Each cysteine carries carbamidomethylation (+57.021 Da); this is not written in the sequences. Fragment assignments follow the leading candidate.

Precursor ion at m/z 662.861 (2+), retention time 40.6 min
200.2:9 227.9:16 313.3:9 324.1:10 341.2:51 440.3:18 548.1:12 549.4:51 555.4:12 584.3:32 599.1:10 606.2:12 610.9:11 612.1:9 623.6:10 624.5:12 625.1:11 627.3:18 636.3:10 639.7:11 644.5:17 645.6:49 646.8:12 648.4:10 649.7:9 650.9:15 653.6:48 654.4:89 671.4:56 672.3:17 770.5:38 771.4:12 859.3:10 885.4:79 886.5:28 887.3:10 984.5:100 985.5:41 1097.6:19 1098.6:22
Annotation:
mz,ion
584.3,y5
671.4,y6 +S
770.5,y7 +V
885.4,y8 +D
984.5,y9 +V
1097.6,y10 +L
549.4,y10++
341.2,b3 +NLL
440.3,b4 +V
555.4,b5 +D
324.1,b3-NH3
200.2,a2
313.3,a3
653.6,precursor-H2O++
672.3,y6 isotope
771.4,y7 isotope
886.5,y8 isotope
985.5,y9 isotope
Proposed peptides:
  NLLVDVSGNTHR - 99%
Formula: C55H93N19O19 | Share of listed intensity explained: 62% | Bonds covered: 6 of 11 | Precursor neutral mass: 1323.707 Da | Order not fixed by the main ion series: N1-L2, G8-R12

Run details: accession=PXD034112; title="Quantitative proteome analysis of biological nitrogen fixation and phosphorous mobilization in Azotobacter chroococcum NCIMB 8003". Experimental condition: organism: Azotobacter chroococcum; strain: NCIMB 8003; material: cells. Proteins were cut into peptides with trypsin. The peptide ions were fragmented by CID; the mass spectrometer was Orbitrap Fusion. Fragment m/z values are accurate only to about 0.5.